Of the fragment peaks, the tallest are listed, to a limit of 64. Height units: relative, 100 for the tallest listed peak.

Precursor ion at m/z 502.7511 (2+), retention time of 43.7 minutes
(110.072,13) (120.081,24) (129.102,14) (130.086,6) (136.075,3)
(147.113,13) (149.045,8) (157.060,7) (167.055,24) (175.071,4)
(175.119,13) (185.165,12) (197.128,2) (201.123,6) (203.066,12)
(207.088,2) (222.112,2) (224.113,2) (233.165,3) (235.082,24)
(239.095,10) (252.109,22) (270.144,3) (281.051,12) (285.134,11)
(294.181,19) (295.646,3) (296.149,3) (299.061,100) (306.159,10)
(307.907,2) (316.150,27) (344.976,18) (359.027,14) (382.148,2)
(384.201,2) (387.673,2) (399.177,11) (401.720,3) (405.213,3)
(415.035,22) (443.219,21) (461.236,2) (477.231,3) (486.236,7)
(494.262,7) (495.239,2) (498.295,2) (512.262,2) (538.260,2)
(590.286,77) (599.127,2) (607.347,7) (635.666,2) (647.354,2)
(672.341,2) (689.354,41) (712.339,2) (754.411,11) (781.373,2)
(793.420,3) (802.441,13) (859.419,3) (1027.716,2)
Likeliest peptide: SDLVFHMR
Est. probability: 99%
Formula: C44H69N13O12S
Monoisotopic mass: 1003.4909 Da
Mass error: -3.3 ppm
Backbone bonds with an ion: 6 of 7
Observed mass: 1003.488 Da
Residues whose order the peaks leave open: S1-D2
Fragment assignments: 110.072 [imm(H)], 120.081 [imm(F)], 175.071 [a2], 175.119 [y1], 203.066 [b2], 295.646 [y4(2+)], 306.159 [y2], 316.150 [b3], 384.201 [internal-VFH], 401.720 [y6(2+)], 443.219 [y3], 590.286 [y4], 689.354 [y5], 802.441 [y6]

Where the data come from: The sample under study is from Homo sapiens. These are HCD spectra.